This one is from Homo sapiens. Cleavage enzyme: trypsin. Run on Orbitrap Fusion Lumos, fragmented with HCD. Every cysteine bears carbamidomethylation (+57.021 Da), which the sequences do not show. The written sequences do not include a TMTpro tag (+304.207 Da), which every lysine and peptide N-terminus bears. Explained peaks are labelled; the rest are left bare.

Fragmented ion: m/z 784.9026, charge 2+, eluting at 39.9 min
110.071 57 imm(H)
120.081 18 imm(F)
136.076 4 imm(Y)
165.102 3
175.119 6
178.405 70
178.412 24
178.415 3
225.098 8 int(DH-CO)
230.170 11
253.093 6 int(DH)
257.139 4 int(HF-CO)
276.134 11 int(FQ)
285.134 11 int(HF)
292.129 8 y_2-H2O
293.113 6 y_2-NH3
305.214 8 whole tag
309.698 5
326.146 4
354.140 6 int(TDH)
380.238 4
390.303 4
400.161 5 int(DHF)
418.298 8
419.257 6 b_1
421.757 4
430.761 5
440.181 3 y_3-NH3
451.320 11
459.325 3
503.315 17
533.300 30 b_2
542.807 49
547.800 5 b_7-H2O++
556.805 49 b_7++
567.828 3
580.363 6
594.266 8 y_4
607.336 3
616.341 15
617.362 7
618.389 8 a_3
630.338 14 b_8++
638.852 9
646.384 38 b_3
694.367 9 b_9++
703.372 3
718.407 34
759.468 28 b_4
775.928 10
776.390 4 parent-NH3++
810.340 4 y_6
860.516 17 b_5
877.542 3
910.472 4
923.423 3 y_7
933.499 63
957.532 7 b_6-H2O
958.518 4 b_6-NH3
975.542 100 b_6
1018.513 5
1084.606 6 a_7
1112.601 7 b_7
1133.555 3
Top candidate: NNILTDHFQY
Reliability: 99%
Alternatives: none
Modifications: only the fixed ones
Precursor error: -3.1 ppm
Explained intensity: 56%
Bond coverage: 9 of 9
Source protein: Solute carrier family 35 member E1 (SLC35E1, Q96K37)
Location: 385-394
Taxon: Homo sapiens
Neutral mass: 1567.791 Da
Cleavage: one end was not made by the enzyme
Order not shown by the fragments: none